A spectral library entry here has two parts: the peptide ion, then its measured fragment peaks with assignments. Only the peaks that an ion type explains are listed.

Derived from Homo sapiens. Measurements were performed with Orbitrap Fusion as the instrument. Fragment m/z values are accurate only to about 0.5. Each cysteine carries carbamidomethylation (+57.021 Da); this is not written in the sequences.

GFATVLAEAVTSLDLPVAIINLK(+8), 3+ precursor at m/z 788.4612
x=177.1 y=27 a2
x=205.1 y=24 b2
x=268.2 y=26 y2
x=276.1 y=16 b3
x=365.2 y=13 y3-17
x=377.1 y=10 b4
x=382.2 y=37 y3
x=383.1 y=13 y3 iso1
x=395.2 y=8 b8^2
x=438.4 y=47 y8^2
x=458.2 y=25 b5-18
x=459.2 y=8 b5-18 iso1
x=476.2 y=9 b5
x=478.2 y=10 y4-17
x=495.3 y=45 y4
x=543.3 y=8 y10-18^2
x=571.3 y=17 b6-18
x=589.4 y=8 b6
x=591.3 y=9 y5-17
x=608.4 y=33 y5
x=609.3 y=15 y5 iso1
x=679.4 y=36 y6
x=771.4 y=11 b8-18
x=778.4 y=17 y7
x=779.5 y=9 y7 iso1
x=842.3 y=15 b9-18
x=860.4 y=15 b9
x=875.5 y=100 y8
x=876.6 y=61 y8 iso1
x=959.5 y=15 b10
x=988.6 y=14 y9
x=989.5 y=9 y9 iso1
x=1103.6 y=30 y10
x=1104.6 y=19 y10 iso1
x=1303.7 y=9 y12
x=1304.8 y=8 y12 iso1
x=1404.8 y=11 y13
x=1405.8 y=9 y13 iso1
Probability correct: 99%

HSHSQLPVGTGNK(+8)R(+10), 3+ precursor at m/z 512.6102
x=185.1 y=53 y1
x=289.0 y=65 b5^2
x=345.6 y=33 b6^2
x=362.0 y=33 b3
x=394.2 y=22 b7^2
x=480.4 y=21 y9^2
x=492.4 y=38 y4
x=506.8 y=26 precursor-18^3
x=575.3 y=16 y5-18
x=577.1 y=40 b5
x=608.3 y=20 b12^2
x=650.4 y=59 y6
x=690.2 y=32 b6
x=749.4 y=28 y7
x=846.5 y=100 y8
x=847.4 y=33 y8 iso1
Probability correct: 99%

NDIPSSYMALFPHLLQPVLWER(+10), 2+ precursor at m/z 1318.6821
x=185.1 y=18 y1
x=202.0 y=6 a2
x=213.1 y=6 b2-17
x=230.1 y=30 b2
x=315.1 y=7 a3
x=326.1 y=8 b3-17
x=343.2 y=22 b3
x=500.1 y=13 y3
x=586.3 y=9 a6
x=613.2 y=9 y4
x=809.5 y=36 y6
x=810.4 y=24 y6 iso1
x=829.4 y=6 y13^2
x=930.6 y=8 y15^2
x=937.4 y=13 y7
x=938.5 y=6 y7 iso1
x=961.3 y=7 b9-18
x=979.3 y=9 b9
x=1050.5 y=20 y8
x=1051.5 y=15 y8 iso1
x=1145.6 y=13 y9-18
x=1146.6 y=10 y9-18 iso1
x=1147.8 y=42 y19^2
x=1163.7 y=18 y9
x=1164.6 y=6 y9 iso1
x=1239.4 y=6 b11
x=1300.6 y=11 y10
x=1301.7 y=10 y10 iso1
x=1397.7 y=100 y11
x=1398.7 y=84 y11 iso1
x=1544.7 y=35 y12
x=1545.8 y=35 y12 iso1
x=1657.8 y=13 y13
x=1728.7 y=10 y14
x=1729.8 y=13 y14 iso1
Probability correct: 99%